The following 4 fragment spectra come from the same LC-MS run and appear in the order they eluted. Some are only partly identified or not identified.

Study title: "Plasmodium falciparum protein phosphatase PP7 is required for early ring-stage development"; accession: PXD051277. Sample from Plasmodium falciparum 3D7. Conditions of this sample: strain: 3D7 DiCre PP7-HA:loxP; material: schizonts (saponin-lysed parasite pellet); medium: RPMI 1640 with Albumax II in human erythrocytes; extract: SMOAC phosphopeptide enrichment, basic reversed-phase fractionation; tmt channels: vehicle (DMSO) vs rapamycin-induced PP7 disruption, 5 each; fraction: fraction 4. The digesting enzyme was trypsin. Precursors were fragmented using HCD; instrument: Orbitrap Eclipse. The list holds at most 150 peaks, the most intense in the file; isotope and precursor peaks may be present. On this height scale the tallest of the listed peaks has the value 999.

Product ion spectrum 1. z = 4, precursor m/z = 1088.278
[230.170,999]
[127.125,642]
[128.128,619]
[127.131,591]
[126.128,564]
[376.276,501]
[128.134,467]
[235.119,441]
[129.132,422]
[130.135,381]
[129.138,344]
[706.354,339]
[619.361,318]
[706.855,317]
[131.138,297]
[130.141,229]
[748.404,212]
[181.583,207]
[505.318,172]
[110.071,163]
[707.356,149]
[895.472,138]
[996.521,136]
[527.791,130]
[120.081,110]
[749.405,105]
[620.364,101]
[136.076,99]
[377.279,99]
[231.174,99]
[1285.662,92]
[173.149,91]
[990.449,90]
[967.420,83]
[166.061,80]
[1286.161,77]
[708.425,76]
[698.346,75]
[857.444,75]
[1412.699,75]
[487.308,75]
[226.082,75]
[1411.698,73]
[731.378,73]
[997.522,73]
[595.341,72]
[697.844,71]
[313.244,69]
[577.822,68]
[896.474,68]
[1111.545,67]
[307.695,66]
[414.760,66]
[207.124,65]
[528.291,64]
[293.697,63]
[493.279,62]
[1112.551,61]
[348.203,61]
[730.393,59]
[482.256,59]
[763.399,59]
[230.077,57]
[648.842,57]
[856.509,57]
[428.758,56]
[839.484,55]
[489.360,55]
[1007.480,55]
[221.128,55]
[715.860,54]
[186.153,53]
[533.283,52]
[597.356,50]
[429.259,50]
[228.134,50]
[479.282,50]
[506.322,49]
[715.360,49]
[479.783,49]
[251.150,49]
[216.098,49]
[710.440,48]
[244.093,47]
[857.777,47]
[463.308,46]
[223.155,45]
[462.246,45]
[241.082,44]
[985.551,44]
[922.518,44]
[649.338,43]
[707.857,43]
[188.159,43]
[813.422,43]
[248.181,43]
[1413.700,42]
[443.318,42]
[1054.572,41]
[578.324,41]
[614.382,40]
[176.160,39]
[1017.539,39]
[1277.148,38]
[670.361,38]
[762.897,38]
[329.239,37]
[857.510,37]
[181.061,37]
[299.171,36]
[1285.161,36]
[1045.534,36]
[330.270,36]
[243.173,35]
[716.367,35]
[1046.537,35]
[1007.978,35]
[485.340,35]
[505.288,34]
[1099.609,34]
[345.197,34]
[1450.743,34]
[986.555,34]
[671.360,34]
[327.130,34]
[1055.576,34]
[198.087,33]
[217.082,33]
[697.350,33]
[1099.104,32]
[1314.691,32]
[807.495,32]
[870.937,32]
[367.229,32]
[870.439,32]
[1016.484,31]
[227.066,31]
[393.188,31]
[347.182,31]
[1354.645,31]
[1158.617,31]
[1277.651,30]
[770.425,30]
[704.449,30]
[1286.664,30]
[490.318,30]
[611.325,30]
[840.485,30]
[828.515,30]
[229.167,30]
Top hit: [TMT6plex]-VREIEES[Phospho]QNDITNVK[TMT6plex]EEDTIDNQDTFENEK[TMT6plex] selected as M+1
Estimated probability: 0.99
Fragment annotation:
120.081: imm(F)
126.128: reporter ion
127.125: reporter ion
127.131: reporter ion
128.128: reporter ion
128.134: reporter ion
129.132: reporter ion
129.138: reporter ion
130.135: reporter ion
130.141: reporter ion
131.138: reporter ion
230.170: whole tag
231.174: whole tag 13C
243.173: b2 2+
307.695: b3 2+
329.239: b1
376.276: y1
377.279: y1 13C
428.758: b5 2+
429.259: b5 2+ 13C
485.340: b2
487.308: y2-H2O
493.279: b6 2+
505.318: y2
506.322: y2 13C
527.791: b7-H3PO4 2+
528.291: b7-H3PO4 2+ 13C
597.356: b3-NH3
614.382: b3
619.361: y3
620.364: y3 13C
648.842: b9-H3PO4 2+
649.338: b9-H3PO4 2+ 13C
706.354: b10-H3PO4 2+
706.855: b10-H3PO4 2+ 13C
707.356: b10-H3PO4 2+ 13C2
707.857: b10-H3PO4 2+ 13C3
710.440: b4-NH3
730.393: y4-H2O
731.378: y4-NH3
748.404: y4
749.405: y4 13C
762.897: b11-H3PO4 2+
763.399: b11-H3PO4 2+ 13C
813.422: b12-H3PO4 2+
828.515: a5
839.484: b5-NH3
840.485: b5-NH3 13C
856.509: b5
857.510: b5 13C
870.439: b13-H3PO4 2+
870.937: b13-H3PO4 2+ 13C
895.472: y5
896.474: y5 13C
985.551: b6
986.555: b6 13C
996.521: y6
997.522: y6 13C
1054.572: b7-H3PO4
1055.576: b7-H3PO4 13C
1111.545: y7
1112.551: y7 13C
1285.161: b18-H3PO4 2+
1285.662: b18-H3PO4 2+ 13C
1286.161: b18-H3PO4 2+ 13C2
1286.664: b18-H3PO4 2+ 13C3
1411.698: b10-H3PO4
1412.699: b10-H3PO4 13C
1413.700: b10-H3PO4 13C2

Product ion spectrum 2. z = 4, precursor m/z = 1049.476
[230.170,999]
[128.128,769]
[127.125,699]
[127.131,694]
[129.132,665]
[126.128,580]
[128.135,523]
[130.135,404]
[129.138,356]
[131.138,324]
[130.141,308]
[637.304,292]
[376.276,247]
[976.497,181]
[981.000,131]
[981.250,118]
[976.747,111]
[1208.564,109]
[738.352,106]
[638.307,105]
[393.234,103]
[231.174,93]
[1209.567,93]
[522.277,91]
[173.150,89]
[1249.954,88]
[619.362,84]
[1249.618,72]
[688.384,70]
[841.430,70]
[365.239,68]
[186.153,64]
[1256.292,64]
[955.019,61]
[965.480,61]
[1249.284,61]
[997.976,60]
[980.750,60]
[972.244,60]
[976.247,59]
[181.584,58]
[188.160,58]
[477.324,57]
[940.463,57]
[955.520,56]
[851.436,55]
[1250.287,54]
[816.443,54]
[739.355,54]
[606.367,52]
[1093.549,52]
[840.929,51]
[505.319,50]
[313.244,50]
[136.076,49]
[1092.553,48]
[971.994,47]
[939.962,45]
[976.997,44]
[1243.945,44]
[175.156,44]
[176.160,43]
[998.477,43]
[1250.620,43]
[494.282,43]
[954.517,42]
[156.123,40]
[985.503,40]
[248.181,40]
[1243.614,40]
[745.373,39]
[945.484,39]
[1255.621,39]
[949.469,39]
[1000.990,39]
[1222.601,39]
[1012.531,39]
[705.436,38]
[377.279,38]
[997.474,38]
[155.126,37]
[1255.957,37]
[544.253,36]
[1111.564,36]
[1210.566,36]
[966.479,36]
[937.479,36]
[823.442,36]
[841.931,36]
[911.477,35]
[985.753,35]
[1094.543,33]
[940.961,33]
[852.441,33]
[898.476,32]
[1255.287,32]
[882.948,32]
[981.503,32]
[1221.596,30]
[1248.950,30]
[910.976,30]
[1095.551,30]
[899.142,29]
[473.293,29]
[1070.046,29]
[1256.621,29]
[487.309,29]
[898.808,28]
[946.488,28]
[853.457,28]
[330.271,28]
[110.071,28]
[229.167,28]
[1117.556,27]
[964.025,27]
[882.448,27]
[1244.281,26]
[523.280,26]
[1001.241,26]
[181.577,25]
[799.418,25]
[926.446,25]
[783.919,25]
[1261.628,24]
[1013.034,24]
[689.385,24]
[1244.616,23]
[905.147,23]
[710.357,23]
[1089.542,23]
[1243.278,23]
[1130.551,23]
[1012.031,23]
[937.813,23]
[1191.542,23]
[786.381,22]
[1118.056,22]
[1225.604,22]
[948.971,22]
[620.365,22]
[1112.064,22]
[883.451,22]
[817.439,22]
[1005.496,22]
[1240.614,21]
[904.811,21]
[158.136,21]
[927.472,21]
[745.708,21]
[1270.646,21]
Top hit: [TMT6plex]-YEDTINQDK[TMT6plex]DT[Phospho]DDIS[Phospho]FK[TMT6plex]EFEQS[Phospho]NEK[TMT6plex]
Estimated probability: 0.98
Fragment annotation:
126.128: reporter ion
127.125: reporter ion
127.131: reporter ion
128.128: reporter ion
128.135: reporter ion
129.132: reporter ion
129.138: reporter ion
130.135: reporter ion
130.141: reporter ion
131.138: reporter ion
136.076: imm(Y)
230.170: whole tag
231.174: whole tag 13C
365.239: a1
376.276: y1
377.279: y1 13C
393.234: b1
487.309: y2-H2O
494.282: a2
505.319: y2
522.277: b2
523.280: b2 13C
619.362: y3
620.365: y3 13C
637.304: b3
638.307: b3 13C
688.384: y4-H3PO4
689.385: y4-H3PO4 13C
710.357: a4
738.352: b4
739.355: b4 13C
816.443: y5-H3PO4
817.439: y5-H3PO4 13C
823.442: a5
840.929: b10 2+
841.430: b10 2+ 13C
841.931: b10 2+ 13C2
851.436: b5
852.441: b5 13C
882.448: b11-H3PO4 2+
882.948: b11-H3PO4 2+ 13C
883.451: b11-H3PO4 2+ 13C2
937.479: a6
939.962: b12-H3PO4 2+
940.463: b12-H3PO4 2+ 13C
940.961: b12-H3PO4 2+ 13C2
945.484: y6-H3PO4
946.488: y6-H3PO4 13C
965.480: b6
966.479: b6 13C
997.474: b13-H3PO4 2+
997.976: b13-H3PO4 2+ 13C
998.477: b13-H3PO4 2+ 13C2
1092.553: y7-H3PO4
1093.549: y7-H3PO4 13C
1094.543: y7-H3PO4 13C2
1095.551: y7-H3PO4 13C3
1191.542: b8-NH3
1208.564: b8
1209.567: b8 13C
1210.566: b8 13C2
1221.596: y8-H3PO4
1222.601: y8-H3PO4 13C

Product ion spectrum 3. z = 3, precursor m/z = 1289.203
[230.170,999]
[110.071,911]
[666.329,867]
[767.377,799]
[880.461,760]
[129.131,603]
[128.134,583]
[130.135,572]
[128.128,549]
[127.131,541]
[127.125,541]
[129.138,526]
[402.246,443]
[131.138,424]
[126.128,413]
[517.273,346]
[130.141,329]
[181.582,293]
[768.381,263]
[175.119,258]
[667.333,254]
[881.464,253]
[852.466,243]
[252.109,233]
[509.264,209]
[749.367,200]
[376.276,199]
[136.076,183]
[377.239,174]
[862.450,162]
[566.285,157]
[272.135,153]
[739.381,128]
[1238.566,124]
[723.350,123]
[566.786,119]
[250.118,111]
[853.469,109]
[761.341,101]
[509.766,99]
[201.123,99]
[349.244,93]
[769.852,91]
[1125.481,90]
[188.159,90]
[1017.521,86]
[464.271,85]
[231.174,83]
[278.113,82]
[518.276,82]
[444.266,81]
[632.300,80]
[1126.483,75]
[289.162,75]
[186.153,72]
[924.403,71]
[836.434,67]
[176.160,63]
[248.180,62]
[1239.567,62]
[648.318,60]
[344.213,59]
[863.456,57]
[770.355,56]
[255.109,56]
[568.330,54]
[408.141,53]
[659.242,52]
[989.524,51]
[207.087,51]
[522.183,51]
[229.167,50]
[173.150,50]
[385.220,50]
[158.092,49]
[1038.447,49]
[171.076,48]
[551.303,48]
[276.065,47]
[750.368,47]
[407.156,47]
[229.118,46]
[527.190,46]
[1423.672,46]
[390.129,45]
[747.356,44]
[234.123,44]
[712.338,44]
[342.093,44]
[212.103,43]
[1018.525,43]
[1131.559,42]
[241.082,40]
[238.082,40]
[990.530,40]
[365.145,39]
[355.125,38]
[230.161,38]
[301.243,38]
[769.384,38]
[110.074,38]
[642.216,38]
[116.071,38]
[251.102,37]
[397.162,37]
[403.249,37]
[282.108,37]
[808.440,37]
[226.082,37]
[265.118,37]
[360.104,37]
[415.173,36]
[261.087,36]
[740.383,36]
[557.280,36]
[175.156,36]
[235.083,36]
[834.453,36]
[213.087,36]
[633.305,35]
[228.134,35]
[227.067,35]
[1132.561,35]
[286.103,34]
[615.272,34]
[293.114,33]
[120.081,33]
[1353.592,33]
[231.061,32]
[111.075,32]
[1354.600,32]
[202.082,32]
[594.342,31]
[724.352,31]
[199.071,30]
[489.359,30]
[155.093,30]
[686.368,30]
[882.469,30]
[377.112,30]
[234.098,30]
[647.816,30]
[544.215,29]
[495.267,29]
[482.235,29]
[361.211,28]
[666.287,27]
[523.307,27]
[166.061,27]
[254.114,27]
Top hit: [TMT6plex]-FSSDTLHNYEDIDSTES[Phospho]TC[Carbamidomethyl]DLSNYEDDLNR selected as M+1
Estimated probability: 0.30
Other contenders: [TMT6plex]-FSSDTLHNYEDIDS[Phospho]TESTC[Carbamidomethyl]DLSNYEDDLNR selected as M+1 [0.25]; [TMT6plex]-FSSDTLHNYEDIDSTEST[Phospho]C[Carbamidomethyl]DLSNYEDDLNR selected as M+1 [0.20]; [TMT6plex]-FSSDTLHNYEDIDST[Phospho]ESTC[Carbamidomethyl]DLSNYEDDLNR selected as M+1 [0.20]
The peaks do not settle the modification site.
Fragment annotation (top candidate):
110.071: imm(H)
111.075: imm(H) 13C
120.081: imm(F)
126.128: reporter ion
127.125: reporter ion
127.131: reporter ion
128.128: reporter ion
128.134: reporter ion
129.131: reporter ion
129.138: reporter ion
130.135: reporter ion
130.141: reporter ion
131.138: reporter ion
136.076: imm(Y)
158.092: y1-NH3
175.119: y1
201.123: internal LS
202.082: internal SN
228.134: internal LN
229.118: internal DI
230.170: whole tag
231.061: internal DD
231.174: whole tag 13C
250.118: internal NY-CO
252.109: internal HN
265.118: internal YE-CO
272.135: y2-NH3
276.065: internal C[Carbamidomethyl]D
278.113: internal NY
289.162: y2
293.114: internal YE
342.093: internal EDD-H2O
349.244: a1
360.104: internal EDD
365.145: internal SNY
377.112: internal TC[Carbamidomethyl]D
377.239: b1
385.220: y3-NH3
390.129: internal YED-H2O
402.246: y3
403.249: y3 13C
407.156: internal NYE
408.141: internal YED
415.173: internal HNY
464.271: b2
509.264: b7 2+
509.766: b7 2+ 13C
517.273: y4
518.276: y4 13C
522.183: internal NYED
523.307: a3
544.215: internal HNYE
551.303: b3
557.280: b8-H2O 2+
566.285: b8 2+
566.786: b8 2+ 13C
615.272: y5-NH3
632.300: y5
633.305: y5 13C
647.816: b9 2+
648.318: b4-H2O
666.329: b4
667.333: b4 13C
712.338: b10 2+
739.381: a5
740.383: a5 13C
749.367: b5-H2O
750.368: b5-H2O 13C
761.341: y6
767.377: b5
768.381: b5 13C
769.384: b5 13C2
769.852: b11 2+
770.355: b11 2+ 13C
852.466: a6
853.469: a6 13C
862.450: b6-H2O
863.456: b6-H2O 13C
880.461: b6
881.464: b6 13C
882.469: b6 13C2
924.403: y7
989.524: a7
990.530: a7 13C
1017.521: b7
1018.525: b7 13C
1038.447: y8
1125.481: y9
1126.483: y9 13C
1131.559: b8
1132.561: b8 13C
1238.566: y10
1239.567: y10 13C
1353.592: y11
1354.600: y11 13C
1423.672: b10

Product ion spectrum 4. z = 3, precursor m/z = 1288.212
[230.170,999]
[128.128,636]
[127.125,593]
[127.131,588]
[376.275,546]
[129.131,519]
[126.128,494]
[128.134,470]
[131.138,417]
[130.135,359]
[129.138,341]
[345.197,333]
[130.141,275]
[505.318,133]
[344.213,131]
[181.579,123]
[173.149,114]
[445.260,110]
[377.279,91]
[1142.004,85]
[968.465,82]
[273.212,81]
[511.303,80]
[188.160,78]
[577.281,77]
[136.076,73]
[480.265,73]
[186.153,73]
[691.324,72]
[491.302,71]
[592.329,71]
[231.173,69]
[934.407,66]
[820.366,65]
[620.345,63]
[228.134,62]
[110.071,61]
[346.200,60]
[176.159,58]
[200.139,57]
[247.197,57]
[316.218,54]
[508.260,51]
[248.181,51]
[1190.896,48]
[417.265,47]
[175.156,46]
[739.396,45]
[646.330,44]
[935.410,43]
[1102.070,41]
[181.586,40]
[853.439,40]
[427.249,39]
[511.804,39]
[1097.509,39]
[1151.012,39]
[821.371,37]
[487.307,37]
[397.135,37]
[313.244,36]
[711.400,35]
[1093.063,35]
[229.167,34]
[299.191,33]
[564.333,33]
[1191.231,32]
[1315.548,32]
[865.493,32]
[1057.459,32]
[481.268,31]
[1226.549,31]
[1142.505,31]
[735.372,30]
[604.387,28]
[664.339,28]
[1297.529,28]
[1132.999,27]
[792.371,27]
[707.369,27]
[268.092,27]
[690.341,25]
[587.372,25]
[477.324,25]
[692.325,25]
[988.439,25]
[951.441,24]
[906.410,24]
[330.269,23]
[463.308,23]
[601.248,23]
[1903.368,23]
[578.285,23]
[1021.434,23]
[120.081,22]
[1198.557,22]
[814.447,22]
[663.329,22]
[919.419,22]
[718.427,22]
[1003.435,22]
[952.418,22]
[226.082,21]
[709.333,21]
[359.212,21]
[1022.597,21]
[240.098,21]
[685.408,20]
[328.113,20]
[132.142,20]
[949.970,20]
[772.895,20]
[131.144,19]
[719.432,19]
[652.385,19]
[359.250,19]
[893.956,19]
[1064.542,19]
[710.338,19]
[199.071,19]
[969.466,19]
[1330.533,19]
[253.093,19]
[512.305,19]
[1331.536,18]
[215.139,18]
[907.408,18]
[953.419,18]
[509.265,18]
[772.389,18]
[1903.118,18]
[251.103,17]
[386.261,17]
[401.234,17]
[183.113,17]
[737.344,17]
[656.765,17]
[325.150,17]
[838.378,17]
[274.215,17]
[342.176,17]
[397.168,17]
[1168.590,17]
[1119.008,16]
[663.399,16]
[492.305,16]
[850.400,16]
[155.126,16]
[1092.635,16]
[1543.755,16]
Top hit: [TMT6plex]-DYS[Phospho]NENS[Phospho]S[Phospho]EEININIEENYDRFNIDK[TMT6plex]
Estimated probability: 0.40
Other contenders: [TMT6plex]-DYS[Phospho]NENSS[Phospho]EEININIEENY[Phospho]DRFNIDK[TMT6plex] [0.15]; [TMT6plex]-DYSNENS[Phospho]S[Phospho]EEININIEENY[Phospho]DRFNIDK[TMT6plex] [0.10]
The peaks do not settle the modification site.
Fragment annotation (top candidate):
120.081: imm(F)
126.128: reporter ion
127.125: reporter ion
127.131: reporter ion
128.128: reporter ion
128.134: reporter ion
129.131: reporter ion
129.138: reporter ion
130.135: reporter ion
130.141: reporter ion
131.138: reporter ion
131.144: reporter ion
132.142: reporter ion 13C
136.076: imm(Y)
230.170: whole tag
231.173: whole tag 13C
342.176: internal NIN
345.197: b1
346.200: b1 13C
359.250: y1-NH3
376.275: y1
377.279: y1 13C
480.265: a2
481.268: a2 13C
491.302: y2
492.305: y2 13C
508.260: b2
509.265: b2 13C
511.303: y6 2+
511.804: y6 2+ 13C
512.305: y6 2+ 13C2
577.281: b3-H3PO4
578.285: b3-H3PO4 13C
604.387: y3
691.324: b4-H3PO4
692.325: b4-H3PO4 13C
707.369: y9 2+
718.427: y4
719.432: y4 13C
820.366: b5-H3PO4
821.371: b5-H3PO4 13C
865.493: y5
934.407: b6-H3PO4
935.410: b6-H3PO4 13C
949.970: y13 2+